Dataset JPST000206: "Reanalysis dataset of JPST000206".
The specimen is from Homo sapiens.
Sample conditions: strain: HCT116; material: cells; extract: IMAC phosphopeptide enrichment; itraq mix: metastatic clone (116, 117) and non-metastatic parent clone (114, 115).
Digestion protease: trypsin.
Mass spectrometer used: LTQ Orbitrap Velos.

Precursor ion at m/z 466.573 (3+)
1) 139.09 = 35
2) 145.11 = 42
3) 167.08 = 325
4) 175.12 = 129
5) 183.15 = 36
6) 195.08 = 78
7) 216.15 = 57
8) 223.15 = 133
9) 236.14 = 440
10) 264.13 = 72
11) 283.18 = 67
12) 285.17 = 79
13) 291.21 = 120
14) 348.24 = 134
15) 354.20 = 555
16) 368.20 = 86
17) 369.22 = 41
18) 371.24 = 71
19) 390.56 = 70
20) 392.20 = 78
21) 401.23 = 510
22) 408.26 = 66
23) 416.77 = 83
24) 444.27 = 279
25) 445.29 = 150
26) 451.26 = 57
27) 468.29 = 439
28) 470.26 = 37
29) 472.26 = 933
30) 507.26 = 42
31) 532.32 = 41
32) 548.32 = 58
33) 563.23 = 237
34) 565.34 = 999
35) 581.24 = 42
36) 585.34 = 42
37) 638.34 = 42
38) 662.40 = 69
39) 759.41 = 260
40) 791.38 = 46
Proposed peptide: [+144.1021]-AAGGAPS[+79.9663]PPPPVR, 0.99
Modified residues: an iTRAQ 4-plex tag on the N-terminus and phosphorylation on S7
Matched intensity: 53%
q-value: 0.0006
Protein match: TBC1 domain family member 10B (TBC1D10B, Q4KMP7)
Residues: 672-684
Taxon: Homo sapiens
Precursor neutral mass: 1396.697 Da
Labelled peaks:
m/z 145.11: tag ion
m/z 175.12: y1
m/z 216.15: b1
m/z 283.18: y5²⁺
m/z 371.24: y3
m/z 401.23: b4
m/z 444.27: a5
m/z 451.26: y4-NH3
m/z 468.29: y4
m/z 472.26: b5
m/z 548.32: y5-NH3
m/z 565.34: y5
m/z 638.34: b7-H3PO4
m/z 662.40: y6